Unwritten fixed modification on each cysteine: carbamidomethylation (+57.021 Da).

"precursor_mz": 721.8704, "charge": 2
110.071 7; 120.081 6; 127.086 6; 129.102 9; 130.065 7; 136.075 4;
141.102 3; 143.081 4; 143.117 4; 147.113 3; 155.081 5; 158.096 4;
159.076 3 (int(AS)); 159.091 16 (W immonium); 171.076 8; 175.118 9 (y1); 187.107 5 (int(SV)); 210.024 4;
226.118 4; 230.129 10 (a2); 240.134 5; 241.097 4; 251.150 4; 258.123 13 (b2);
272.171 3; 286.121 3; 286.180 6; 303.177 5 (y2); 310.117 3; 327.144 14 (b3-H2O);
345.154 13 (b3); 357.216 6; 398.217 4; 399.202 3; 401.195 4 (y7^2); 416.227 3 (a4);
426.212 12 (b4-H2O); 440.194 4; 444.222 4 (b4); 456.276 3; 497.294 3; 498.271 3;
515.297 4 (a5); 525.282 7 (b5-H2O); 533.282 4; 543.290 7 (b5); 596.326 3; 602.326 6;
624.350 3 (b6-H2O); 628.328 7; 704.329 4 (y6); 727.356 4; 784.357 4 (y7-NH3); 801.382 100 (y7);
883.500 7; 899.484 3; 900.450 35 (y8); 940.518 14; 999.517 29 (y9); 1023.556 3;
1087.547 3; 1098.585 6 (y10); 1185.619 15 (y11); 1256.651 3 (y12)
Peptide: WASVVVPSGQEQR (prob. 0.99)
Formula: C63H99N19O20
Error: -3.6 ppm
Bond coverage: 9 of 12
Order not shown by the fragments: S8-E11

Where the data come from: The sample originates from Homo sapiens. Recorded for this sample: material: lung tissue; clinical group: adjacent non-malignant lung tissue; method: nanoLC-MS/MS, Q Exactive Plus, data-dependent, label-free. The experiment used HCD for fragmentation.